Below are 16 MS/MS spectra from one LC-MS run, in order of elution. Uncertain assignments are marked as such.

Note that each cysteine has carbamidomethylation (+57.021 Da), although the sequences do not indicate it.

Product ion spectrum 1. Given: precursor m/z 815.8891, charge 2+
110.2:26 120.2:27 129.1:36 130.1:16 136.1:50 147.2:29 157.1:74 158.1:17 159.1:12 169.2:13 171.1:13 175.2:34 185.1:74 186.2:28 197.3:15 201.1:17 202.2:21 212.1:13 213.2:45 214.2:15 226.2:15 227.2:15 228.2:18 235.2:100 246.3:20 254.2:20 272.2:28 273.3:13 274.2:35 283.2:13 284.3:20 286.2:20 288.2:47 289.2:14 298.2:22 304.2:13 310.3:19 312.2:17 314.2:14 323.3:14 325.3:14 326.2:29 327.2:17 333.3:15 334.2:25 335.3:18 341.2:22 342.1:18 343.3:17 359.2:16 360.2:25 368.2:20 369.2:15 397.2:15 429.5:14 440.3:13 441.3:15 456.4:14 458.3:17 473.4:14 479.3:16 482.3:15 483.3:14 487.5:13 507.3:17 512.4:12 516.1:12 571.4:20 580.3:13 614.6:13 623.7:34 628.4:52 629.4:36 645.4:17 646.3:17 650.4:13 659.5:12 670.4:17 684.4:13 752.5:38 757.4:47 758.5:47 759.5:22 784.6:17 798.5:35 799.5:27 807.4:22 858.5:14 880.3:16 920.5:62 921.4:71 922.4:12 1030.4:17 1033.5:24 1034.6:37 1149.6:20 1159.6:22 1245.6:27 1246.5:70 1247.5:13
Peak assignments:
- y1, 175.2
- y2, 288.2
- y4, 456.4
- y5, 571.4
- y6, 628.4
- y7, 757.4
- y8, 920.5
- y9, 1033.5
- y11, 1245.6
- y11 2+, 623.7
- b2, 185.1
- b3, 272.2
- b5, 483.3
- b3-H2O, 254.2
- b4-H2O, 368.2
- b6-H2O, 580.3
- a2, 157.1
- imm. Y, 136.1
Plausible peptides:
1. ALSNPDLYEGDGE(-h2o)LR, toss-up, 60%
2. ALSNPDLYEGD(-h2o)GELR, long shot, 25%
These differ only in where the modification sits.

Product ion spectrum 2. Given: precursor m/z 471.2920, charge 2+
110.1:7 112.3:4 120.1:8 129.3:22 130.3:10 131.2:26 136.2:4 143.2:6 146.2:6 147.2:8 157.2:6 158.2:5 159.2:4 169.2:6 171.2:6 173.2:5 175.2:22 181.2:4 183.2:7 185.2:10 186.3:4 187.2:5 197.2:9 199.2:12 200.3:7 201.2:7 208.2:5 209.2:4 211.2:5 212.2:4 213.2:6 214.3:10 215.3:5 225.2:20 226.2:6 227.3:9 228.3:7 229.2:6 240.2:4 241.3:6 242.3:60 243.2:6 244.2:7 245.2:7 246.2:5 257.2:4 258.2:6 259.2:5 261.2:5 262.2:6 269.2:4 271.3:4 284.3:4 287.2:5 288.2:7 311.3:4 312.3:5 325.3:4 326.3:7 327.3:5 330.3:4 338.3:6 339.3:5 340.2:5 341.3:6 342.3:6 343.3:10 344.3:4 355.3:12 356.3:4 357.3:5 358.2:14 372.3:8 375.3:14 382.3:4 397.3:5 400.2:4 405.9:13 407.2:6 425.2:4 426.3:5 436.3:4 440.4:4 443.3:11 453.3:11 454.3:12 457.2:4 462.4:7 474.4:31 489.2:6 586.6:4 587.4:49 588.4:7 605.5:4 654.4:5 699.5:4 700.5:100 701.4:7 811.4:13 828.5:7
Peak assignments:
- y1, 175.2
- y3, 375.3
- y4, 474.4
- y5, 587.4
- y6, 700.5
- y7, 828.5
- b2, 242.3
- b3, 355.3
- y1-H2O, 157.2
- y2-NH3, 287.2
- y3-H2O, 357.3
- y3-NH3, 358.2
- y7-NH3, 811.4
- y7-H2O 2+, 405.9
- b2-NH3, 225.2
- b3-NH3, 338.3
- a2, 214.3
- y5 13C, 588.4
- y6 13C, 701.4
Plausible peptides:
1. LQIIVAER, very likely, 90%

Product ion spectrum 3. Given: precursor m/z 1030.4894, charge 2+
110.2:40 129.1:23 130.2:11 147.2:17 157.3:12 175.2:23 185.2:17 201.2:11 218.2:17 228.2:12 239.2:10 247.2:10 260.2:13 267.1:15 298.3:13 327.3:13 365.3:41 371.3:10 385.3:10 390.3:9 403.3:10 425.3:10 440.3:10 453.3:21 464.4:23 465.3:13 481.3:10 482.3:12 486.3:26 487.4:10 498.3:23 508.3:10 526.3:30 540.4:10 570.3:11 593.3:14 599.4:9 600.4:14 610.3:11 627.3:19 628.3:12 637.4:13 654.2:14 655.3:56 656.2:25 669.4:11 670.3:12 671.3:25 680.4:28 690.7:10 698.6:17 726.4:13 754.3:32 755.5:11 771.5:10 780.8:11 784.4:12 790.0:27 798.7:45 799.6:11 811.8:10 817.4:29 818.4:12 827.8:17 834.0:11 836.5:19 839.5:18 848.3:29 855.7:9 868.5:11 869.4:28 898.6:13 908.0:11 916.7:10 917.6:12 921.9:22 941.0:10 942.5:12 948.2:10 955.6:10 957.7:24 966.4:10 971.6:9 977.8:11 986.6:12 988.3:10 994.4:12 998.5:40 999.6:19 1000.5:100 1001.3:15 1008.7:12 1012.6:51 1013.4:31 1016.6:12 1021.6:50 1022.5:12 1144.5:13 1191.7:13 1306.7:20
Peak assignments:
- y1, 147.2
- y2, 218.2
- y3, 365.3
- y4, 464.4
- y5, 593.3
- y6, 680.4
- y7, 817.4
- y8, 916.7
- y10, 1191.7
- y11, 1306.7
- y14 2+, 836.5
- b3, 260.2
- b5, 526.3
- b6, 655.3
- b7, 754.3
- b8, 869.4
- b9, 1016.6
- b10, 1144.5
- y1-H2O, 129.1
- y2-NH3, 201.2
- b2-H2O, 185.2
- b4-H2O, 371.3
- b5-H2O, 508.3
- b9-H2O, 998.5
- a2, 175.2
- a5, 498.3
- a6, 627.3
- a7, 726.4
- prec-H2O 2+, 1021.6
- imm. H, 110.2
- b6 13C, 656.2
- b7 13C, 755.5
- y7 13C, 818.4
- b9-H2O 13C, 999.6
Plausible peptides:
1. TTGEHEVN(deam)FQVHSEVFAK, very likely, 95%
2. TTGEHEVNFQ(deam)VHSEVFAK, long shot, 5%
These differ only in where the modification sits.

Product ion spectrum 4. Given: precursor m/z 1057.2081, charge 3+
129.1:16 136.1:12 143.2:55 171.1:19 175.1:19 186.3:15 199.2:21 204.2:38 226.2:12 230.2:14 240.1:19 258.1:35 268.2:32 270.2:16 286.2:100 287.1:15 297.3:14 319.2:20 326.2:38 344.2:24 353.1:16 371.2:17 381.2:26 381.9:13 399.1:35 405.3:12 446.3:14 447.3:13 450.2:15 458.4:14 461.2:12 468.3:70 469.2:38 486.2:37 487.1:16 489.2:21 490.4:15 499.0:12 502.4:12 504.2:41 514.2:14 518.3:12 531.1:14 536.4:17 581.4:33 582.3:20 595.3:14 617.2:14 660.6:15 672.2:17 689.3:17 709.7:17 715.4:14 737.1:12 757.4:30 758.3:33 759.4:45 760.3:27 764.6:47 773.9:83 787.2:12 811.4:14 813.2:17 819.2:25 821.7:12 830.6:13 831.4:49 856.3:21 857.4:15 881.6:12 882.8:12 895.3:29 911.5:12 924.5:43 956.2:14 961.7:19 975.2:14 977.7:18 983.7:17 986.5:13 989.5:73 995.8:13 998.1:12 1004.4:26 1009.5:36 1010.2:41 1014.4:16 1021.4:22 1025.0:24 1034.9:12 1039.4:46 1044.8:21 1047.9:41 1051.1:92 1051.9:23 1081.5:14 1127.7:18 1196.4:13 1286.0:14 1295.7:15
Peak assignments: nothing assigned
Plausible peptides: no reliable match

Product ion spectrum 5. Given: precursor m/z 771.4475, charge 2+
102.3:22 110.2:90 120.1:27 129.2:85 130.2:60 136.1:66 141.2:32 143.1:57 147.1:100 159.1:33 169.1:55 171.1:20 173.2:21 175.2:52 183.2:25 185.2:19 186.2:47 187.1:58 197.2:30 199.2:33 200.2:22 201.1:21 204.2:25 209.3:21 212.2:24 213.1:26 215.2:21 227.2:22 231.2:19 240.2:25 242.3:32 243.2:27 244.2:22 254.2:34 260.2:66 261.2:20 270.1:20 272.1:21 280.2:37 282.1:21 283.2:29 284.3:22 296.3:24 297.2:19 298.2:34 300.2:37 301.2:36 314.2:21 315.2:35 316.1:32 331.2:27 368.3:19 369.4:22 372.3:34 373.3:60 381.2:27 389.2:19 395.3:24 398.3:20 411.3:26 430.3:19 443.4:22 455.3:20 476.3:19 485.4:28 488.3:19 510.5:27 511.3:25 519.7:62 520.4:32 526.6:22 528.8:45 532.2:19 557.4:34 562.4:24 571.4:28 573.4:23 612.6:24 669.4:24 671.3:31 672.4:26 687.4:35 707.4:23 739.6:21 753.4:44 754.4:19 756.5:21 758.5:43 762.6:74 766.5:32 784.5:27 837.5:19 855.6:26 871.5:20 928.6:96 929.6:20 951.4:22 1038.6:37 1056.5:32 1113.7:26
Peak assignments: nothing assigned
Plausible peptides: unidentified

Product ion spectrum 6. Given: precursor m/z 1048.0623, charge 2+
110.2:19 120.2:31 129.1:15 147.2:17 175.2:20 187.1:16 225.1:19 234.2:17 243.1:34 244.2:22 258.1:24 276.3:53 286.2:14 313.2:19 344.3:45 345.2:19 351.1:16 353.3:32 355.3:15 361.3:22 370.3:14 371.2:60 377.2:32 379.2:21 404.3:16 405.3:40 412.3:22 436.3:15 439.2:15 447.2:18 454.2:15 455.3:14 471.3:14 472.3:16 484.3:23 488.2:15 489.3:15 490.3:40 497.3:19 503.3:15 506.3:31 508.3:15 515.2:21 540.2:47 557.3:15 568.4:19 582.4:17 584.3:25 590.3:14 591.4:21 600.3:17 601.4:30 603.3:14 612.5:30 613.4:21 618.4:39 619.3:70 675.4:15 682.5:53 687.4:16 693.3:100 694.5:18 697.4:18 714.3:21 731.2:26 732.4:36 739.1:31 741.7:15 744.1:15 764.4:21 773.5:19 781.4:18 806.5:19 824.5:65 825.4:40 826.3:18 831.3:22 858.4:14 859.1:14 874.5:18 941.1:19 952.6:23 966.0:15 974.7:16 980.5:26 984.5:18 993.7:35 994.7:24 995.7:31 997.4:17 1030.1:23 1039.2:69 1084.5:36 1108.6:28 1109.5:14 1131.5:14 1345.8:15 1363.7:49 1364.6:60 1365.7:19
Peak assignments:
- y1, 147.2
- y2, 234.2
- y3, 371.2
- y4, 484.3
- y5, 612.5
- y7, 824.5
- y8, 952.6
- y10, 1108.6
- y13, 1363.7
- y13 2+, 682.5
- y14 2+, 739.1
- y17 2+, 941.1
- b4, 490.3
- b5, 619.3
- b6, 732.4
- y1-H2O, 129.1
- b3-H2O, 344.3
- b4-H2O, 472.3
- b5-H2O, 601.4
- b6-H2O, 714.3
- a2, 187.1
- a5, 591.4
- y7-H2O or b15 2+, 806.5
- a8 or y16-H2O 2+, 858.4
- prec-H2O 2+, 1039.2
- imm. H, 110.2
- imm. F, 120.2
- y7 13C, 825.4
- y10 13C, 1109.5
Plausible peptides:
1. LTFQQ(deam)LPGTGVKPDQLHSK, very likely, 90%

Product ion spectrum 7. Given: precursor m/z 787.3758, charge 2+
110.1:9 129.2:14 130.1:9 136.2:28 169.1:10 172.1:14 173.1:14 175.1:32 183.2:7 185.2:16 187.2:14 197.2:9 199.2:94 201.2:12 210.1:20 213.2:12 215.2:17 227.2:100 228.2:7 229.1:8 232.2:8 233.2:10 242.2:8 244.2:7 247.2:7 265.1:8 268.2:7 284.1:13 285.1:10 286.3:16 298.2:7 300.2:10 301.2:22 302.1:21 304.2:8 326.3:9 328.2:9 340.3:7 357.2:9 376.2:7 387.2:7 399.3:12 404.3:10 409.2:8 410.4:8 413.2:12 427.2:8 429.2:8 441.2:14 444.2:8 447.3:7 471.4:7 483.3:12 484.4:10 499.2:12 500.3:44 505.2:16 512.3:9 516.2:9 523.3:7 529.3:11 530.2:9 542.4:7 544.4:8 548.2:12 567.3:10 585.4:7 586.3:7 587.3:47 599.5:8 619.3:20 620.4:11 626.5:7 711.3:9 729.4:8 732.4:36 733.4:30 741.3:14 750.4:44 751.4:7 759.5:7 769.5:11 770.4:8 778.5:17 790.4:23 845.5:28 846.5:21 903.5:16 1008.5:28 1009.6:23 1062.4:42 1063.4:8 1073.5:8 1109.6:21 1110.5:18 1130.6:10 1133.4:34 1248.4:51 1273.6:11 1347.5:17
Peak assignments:
- y1, 175.1
- y2, 232.2
- y4, 404.3
- y5, 505.2
- y6, 619.3
- y7, 732.4
- y8, 845.5
- y9, 1008.5
- y10, 1109.6
- b2, 173.1
- b3, 302.1
- y4-NH3, 387.2
- b3-H2O, 284.1
- b5-H2O, 548.2
- b6-H2O, 711.3
- prec-H2O 2+, 778.5
- imm. Y, 136.2
- y9 13C, 1009.6
- y10 13C, 1110.5
Plausible peptides:
1. N(deam)GEYTYIINTTAGR, very likely, 90%

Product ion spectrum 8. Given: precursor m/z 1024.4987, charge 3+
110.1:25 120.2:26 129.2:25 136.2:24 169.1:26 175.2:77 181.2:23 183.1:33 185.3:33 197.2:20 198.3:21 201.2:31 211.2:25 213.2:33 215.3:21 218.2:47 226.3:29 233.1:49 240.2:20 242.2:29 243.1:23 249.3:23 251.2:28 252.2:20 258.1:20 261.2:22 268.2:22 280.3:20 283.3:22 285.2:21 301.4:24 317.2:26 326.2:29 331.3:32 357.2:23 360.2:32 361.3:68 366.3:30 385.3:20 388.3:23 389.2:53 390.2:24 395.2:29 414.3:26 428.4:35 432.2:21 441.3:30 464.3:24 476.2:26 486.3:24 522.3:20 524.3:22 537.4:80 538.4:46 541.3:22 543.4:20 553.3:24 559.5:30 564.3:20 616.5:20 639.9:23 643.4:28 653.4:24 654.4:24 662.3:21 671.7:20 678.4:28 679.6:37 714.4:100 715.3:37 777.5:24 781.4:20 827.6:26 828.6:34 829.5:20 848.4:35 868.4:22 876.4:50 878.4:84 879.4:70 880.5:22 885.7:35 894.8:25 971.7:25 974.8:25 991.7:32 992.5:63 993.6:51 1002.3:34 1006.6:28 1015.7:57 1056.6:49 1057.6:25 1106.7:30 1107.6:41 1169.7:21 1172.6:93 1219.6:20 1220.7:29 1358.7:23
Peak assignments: nothing assigned
Plausible peptides: unidentified

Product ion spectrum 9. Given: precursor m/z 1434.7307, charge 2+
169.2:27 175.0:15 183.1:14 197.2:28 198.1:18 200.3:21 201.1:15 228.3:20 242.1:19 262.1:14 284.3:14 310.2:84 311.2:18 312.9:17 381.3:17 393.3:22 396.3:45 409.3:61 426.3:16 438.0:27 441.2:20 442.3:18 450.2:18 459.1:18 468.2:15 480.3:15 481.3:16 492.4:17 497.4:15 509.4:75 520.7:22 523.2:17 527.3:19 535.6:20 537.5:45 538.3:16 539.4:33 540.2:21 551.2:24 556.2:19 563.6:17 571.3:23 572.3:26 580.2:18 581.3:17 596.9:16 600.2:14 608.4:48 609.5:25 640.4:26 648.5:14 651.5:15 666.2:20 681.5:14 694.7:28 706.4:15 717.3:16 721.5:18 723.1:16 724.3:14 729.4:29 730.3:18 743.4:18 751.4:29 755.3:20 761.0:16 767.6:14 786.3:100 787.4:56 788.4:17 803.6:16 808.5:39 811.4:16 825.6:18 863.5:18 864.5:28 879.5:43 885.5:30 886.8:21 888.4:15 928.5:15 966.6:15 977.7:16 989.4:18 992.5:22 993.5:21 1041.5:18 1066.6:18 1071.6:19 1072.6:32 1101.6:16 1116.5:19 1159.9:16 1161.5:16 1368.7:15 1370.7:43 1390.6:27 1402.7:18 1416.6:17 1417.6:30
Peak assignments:
- y2, 262.1
- y6, 729.4
- y7, 786.3
- y8, 885.5
- y9, 1071.6
- y20 2+, 1066.6
- b2, 200.3
- b4, 396.3
- b5, 509.4
- b6, 608.4
- b2-NH3, 183.1
- b5-NH3, 492.4
- b11-H2O, 1101.6
- a5, 481.3
- b6 13C, 609.5
- y7 13C, 787.4
Plausible peptides:
1. AQPVLVQPGQTGAM(ox)TSTLWVGPEIQDK isolated at M+1, toss-up, 60%

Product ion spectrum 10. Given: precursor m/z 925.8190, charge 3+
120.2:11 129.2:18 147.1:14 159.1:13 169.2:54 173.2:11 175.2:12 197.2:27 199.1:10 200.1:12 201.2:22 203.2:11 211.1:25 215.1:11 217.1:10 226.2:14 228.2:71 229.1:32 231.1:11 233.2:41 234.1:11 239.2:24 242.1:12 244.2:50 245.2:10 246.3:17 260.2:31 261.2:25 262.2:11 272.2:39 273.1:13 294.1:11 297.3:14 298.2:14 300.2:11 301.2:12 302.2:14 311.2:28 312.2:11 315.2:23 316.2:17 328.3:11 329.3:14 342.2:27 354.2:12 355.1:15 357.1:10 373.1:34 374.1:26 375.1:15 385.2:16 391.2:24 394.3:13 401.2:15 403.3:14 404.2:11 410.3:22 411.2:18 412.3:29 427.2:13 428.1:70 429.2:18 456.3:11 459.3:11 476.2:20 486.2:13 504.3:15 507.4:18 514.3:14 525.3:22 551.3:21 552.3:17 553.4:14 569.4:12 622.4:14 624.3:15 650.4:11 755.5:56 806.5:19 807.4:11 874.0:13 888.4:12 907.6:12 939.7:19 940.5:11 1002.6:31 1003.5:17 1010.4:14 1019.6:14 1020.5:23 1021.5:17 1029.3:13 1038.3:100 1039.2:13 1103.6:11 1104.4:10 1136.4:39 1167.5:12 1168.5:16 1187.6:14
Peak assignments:
- y1, 147.1
- y2, 244.2
- y5, 551.3
- y6, 622.4
- y8, 806.5
- y10, 1002.6
- y12, 1187.6
- y20 2+, 1038.3
- y22 2+, 1136.4
- b2, 201.2
- b4, 373.1
- b5, 504.3
- b10, 1010.4
- b20 2+, 1020.5
- y2-H2O, 226.2
- b4-H2O, 355.1
- b5-H2O, 486.2
- a2, 173.2
- y4-H2O or a5, 476.2
- imm. F, 120.2
- y8 13C, 807.4
- y10 13C, 1003.5
Plausible peptides:
1. LSDGMPVPVNTLTFDGKPVALAGSYPK isolated at M+1, near certain, 98%

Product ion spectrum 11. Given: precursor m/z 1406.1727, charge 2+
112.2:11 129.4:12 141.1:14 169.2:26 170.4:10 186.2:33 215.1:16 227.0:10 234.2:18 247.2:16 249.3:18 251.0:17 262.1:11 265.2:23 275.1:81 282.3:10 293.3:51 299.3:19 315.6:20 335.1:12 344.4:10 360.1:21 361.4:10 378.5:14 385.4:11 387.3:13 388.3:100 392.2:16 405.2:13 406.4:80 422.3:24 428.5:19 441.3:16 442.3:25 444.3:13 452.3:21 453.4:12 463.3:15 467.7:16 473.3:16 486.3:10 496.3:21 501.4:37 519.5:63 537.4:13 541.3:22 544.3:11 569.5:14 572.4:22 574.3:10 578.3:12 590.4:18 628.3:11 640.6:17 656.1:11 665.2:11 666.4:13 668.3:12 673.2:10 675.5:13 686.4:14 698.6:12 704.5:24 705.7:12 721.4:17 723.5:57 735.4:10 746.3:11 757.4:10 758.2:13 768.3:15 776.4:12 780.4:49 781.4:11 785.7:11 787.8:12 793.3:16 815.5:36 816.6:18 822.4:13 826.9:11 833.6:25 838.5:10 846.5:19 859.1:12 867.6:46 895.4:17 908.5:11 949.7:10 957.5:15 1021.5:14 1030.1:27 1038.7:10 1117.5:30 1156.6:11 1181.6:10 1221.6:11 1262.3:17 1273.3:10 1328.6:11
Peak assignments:
- y4, 422.3
- y5, 569.5
- y7, 723.5
- y8, 780.4
- y9, 867.6
- y11, 1117.5
- b2, 293.3
- b3, 406.4
- b4, 519.5
- b5, 590.4
- b6, 704.5
- b7, 833.6
- b2-H2O, 275.1
- b3-H2O, 388.3
- b4-H2O, 501.4
- b5-H2O, 572.4
- b7-H2O, 815.5
- a2, 265.2
- b6 13C, 705.7
- y8 13C, 781.4
- b7-H2O 13C, 816.6
Plausible peptides:
1. (ac)-LHLIANEPGTYDGISASYSGPGFSGMK, very likely, 90%

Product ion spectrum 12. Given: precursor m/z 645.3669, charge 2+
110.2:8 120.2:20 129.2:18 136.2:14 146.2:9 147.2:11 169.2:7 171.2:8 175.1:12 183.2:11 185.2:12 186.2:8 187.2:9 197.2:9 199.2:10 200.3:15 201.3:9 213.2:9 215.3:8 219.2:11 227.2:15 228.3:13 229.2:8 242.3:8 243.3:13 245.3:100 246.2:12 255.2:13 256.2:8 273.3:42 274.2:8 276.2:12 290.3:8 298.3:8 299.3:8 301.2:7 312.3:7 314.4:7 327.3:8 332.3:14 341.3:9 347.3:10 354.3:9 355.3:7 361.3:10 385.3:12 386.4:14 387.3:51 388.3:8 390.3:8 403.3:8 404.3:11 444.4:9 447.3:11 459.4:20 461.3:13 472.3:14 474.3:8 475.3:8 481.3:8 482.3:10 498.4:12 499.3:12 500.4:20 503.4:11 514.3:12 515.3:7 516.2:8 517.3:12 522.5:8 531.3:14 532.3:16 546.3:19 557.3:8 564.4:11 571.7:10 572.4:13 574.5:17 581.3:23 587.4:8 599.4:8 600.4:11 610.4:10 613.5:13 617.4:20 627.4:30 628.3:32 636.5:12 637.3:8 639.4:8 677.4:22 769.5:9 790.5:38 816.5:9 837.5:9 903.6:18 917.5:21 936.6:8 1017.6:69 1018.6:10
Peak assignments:
- y1, 147.2
- y3, 332.3
- y4, 447.3
- y5, 546.3
- y6, 677.4
- y7, 790.5
- y8, 903.6
- y9, 1017.6
- b2, 273.3
- b3, 387.3
- b4, 500.4
- b5, 613.5
- y1-H2O, 129.2
- y3-H2O, 314.4
- b2-H2O, 255.2
- b4-H2O, 482.3
- a1, 146.2
- a2, 245.3
- a4, 472.3
- prec-H2O 2+, 636.5
- imm. F, 120.2
- b3 13C, 388.3
- y9 13C, 1018.6
Plausible peptides:
1. (+26)-FVNILMVDGKK, likely, 70%

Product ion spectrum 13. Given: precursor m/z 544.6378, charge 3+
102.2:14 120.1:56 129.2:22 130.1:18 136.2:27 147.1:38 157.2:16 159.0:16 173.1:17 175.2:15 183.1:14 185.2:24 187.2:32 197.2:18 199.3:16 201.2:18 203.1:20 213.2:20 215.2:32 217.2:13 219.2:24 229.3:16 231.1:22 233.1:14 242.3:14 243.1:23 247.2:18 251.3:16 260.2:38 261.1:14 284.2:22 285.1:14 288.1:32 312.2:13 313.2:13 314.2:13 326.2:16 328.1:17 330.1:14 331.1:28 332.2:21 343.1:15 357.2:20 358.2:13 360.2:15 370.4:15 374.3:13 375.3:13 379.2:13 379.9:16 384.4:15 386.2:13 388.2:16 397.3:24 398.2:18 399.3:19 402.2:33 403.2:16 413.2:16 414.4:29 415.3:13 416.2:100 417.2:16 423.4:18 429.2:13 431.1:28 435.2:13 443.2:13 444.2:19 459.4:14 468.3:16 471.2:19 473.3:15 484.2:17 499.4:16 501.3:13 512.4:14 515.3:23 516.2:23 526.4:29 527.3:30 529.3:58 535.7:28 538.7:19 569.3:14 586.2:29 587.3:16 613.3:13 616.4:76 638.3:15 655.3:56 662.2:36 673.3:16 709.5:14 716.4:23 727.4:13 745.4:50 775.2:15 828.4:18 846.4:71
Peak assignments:
- y1, 147.1
- y2, 260.2
- y3, 331.1
- y4, 402.2
- y5, 515.3
- y6, 616.4
- y7, 745.4
- y8, 846.4
- b2, 288.1
- b3, 416.2
- b4, 529.3
- b5, 586.2
- b6, 673.3
- b8 2+, 444.2
- y2-NH3, 243.1
- y3-H2O, 313.2
- b6-H2O, 655.3
- imm. F, 120.1
- b3 13C, 417.2
Plausible peptides:
1. (+26)-FNQIGSLTETLAAIK, very likely, 90%

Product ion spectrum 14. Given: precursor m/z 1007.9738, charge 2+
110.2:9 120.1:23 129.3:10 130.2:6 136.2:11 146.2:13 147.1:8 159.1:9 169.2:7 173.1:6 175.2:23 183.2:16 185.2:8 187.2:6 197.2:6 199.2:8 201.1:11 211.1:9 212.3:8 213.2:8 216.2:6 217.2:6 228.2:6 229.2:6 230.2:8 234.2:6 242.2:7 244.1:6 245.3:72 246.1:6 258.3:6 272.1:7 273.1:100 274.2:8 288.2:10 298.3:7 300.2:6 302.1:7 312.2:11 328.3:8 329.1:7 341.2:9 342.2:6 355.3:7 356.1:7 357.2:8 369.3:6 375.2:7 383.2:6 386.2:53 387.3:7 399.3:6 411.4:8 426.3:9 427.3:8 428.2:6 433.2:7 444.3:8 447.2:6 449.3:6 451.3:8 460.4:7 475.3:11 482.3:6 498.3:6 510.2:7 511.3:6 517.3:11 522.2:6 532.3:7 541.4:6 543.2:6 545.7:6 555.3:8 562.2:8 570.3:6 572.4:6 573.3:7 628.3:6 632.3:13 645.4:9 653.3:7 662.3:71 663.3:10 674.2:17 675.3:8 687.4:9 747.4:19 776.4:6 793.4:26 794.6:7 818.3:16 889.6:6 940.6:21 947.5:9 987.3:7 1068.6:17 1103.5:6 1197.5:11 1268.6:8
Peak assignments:
- y1, 175.2
- y2, 288.2
- y3, 451.3
- y5, 662.3
- y6, 793.4
- y7, 940.6
- y8, 1068.6
- y9, 1197.5
- y10, 1268.6
- b2, 273.1
- b3, 386.2
- b4, 517.3
- b5, 632.3
- b6, 747.4
- b7, 818.3
- b8, 947.5
- y3-H2O, 433.2
- y5-NH3, 645.4
- y6-NH3, 776.4
- a2, 245.3
- imm. F, 120.1
- b3 13C, 387.3
- y5 13C, 663.3
- y6 13C, 794.6
Plausible peptides:
1. (+26)-VFIMDDAEQFMPNYLR, very likely, 90%

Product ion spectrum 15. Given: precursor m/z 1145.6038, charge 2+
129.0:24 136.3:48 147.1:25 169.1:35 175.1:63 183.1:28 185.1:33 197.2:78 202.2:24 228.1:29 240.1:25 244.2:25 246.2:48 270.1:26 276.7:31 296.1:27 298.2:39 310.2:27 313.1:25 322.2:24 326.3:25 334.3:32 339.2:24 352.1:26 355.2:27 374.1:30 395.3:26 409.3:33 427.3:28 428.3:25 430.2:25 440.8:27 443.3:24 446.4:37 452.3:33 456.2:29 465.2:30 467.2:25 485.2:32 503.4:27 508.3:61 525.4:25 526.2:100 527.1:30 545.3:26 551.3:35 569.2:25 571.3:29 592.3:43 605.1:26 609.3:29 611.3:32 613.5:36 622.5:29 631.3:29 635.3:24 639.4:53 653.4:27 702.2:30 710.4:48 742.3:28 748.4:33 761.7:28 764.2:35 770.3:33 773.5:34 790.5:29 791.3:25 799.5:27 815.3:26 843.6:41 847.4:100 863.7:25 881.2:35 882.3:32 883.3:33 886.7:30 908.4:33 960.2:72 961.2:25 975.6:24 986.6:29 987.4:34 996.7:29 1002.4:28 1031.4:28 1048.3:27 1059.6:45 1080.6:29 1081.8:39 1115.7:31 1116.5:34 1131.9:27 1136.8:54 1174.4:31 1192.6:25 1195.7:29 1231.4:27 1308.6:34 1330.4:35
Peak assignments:
- y1, 175.1
- y5, 631.3
- y6, 702.2
- y7, 773.5
- y9, 987.4
- y10, 1116.5
- y11, 1231.4
- y12, 1330.4
- b2, 197.2
- b3, 296.1
- b5, 526.2
- b6, 639.4
- b7, 710.4
- b8, 847.4
- b10, 1059.6
- b5-H2O, 508.3
- a2, 169.1
- prec-H2O 2+, 1136.8
- b5 13C, 527.1
Plausible peptides:
1. (+26)-VAVTELAHIVDETLAANNLDR, very likely, 85%

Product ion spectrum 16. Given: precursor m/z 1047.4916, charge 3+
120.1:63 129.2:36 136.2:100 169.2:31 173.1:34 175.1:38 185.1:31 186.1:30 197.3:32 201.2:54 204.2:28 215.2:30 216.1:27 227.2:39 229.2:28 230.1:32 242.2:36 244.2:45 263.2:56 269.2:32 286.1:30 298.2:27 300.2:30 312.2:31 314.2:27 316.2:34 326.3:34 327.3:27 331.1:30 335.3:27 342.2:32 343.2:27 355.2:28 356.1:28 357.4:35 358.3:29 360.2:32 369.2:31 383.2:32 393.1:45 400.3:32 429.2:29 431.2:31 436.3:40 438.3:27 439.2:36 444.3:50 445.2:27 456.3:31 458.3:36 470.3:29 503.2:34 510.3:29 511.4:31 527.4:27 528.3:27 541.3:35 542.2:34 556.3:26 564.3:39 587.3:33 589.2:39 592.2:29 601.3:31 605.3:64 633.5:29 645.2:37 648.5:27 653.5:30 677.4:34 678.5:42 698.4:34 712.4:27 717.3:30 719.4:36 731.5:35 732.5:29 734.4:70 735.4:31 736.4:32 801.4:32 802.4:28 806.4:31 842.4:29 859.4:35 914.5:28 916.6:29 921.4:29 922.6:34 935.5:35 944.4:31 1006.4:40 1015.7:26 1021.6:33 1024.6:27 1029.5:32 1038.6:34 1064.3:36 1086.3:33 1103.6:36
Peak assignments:
- y1, 175.1
- y3, 393.1
- y5, 605.3
- y6, 719.4
- y7, 806.4
- y8, 935.5
- y9, 1064.3
- b5, 564.3
- b6, 677.4
- b9, 1006.4
- a2, 215.2
Plausible peptides:
1. EIHALLTVEN(deam)DAELDLGELEESNPDAM(ox)R, likely, 65%
2. EIHALLTVENDAELDLGELEESNPDAM(ox)R isolated at M+1, long shot, 20%
The extra dalton could be deamidation or an isotope peak.

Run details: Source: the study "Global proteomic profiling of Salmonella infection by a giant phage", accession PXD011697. Derived from Salmonella phage SPN3US. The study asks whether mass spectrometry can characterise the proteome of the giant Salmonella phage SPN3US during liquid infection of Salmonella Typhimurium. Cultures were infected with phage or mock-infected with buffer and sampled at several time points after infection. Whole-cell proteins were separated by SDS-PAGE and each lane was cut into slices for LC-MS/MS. Experimental condition: material: cells; medium: M9CA medium with glucose. The peptides result from digestion with trypsin. Acquisition instrument: Orbitrap Fusion Lumos. The fragment scans are low resolution (about ±0.5 m/z).